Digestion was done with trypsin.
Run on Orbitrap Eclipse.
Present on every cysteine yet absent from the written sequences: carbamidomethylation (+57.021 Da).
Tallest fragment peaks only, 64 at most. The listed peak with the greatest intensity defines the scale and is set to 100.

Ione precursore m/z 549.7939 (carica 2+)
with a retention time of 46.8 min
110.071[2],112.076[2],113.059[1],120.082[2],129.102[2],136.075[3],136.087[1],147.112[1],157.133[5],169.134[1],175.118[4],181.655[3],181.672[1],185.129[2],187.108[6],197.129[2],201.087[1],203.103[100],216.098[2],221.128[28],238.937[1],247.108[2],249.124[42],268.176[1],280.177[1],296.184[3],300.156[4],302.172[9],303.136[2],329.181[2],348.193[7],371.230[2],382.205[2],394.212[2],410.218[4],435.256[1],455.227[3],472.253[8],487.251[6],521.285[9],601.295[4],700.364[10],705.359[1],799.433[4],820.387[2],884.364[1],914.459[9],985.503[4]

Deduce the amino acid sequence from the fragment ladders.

Precursor (2+) at m/z 549.7939: neutral mass 1097.573 Da.

Stepping through the y ions from the C-terminus, beginning from water plus a proton (19.018):
y1 175.118: +156.100 = R
y ion 472.253: +297.135 = a stretch that the mass alone does not identify
y ion 601.295: +129.042 = E
y ion 700.364: +99.069 = V
y ion 799.433: +99.069 = V
y ion 914.459: +115.026 = D
y ion 985.503: +71.044 = A
The last y ion falls 113.08 short of MH+, which corresponds to L/I

Starting from a proton (1.007), the b series reads from the N-terminus:
b2 185.129: +184.122 = a gap consistent with A + L/I
b3 300.156: +115.027 = D

Partial sequence: LADVVE<297.135>R. L is written for L/I.

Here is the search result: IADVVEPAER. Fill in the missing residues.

PAE weighs 297.132, for the gap of 297.135.
The peptide's calculated mass is 1097.572 Da.

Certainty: almost certain
What each peak is: {"y6": 700.364, "y8": 914.459, "y4": 472.253, "a2": 157.133, "y5": 601.295, "b3": 300.156, "y9": 985.503, "y1": 175.118, "y7": 799.433, "y4-NH3": 455.227, "b2": 185.129}